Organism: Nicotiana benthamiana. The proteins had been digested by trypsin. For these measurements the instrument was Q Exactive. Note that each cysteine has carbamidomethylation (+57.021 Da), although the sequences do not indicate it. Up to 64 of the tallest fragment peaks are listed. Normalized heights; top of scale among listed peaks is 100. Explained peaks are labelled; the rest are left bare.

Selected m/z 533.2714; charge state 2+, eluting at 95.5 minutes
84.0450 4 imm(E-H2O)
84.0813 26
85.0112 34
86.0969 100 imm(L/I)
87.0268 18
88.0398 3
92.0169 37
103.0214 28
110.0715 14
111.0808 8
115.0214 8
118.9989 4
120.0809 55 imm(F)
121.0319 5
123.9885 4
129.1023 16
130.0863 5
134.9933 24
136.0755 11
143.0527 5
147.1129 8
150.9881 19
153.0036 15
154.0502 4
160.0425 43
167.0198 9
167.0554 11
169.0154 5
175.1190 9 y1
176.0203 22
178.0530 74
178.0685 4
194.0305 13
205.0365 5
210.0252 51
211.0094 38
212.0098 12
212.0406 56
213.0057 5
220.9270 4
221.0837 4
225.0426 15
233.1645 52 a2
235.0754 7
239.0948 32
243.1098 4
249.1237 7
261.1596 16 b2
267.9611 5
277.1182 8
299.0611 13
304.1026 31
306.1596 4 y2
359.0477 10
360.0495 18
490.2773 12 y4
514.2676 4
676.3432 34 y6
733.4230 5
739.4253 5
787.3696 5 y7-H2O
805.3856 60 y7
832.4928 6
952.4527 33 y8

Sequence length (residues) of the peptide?
A total of 9 residues.

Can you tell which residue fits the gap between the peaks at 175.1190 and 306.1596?
Subtraction gives 131.0406, which matches the residue mass of methionine (M) (131.0405).

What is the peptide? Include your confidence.
1. IFEGEALMR 0.99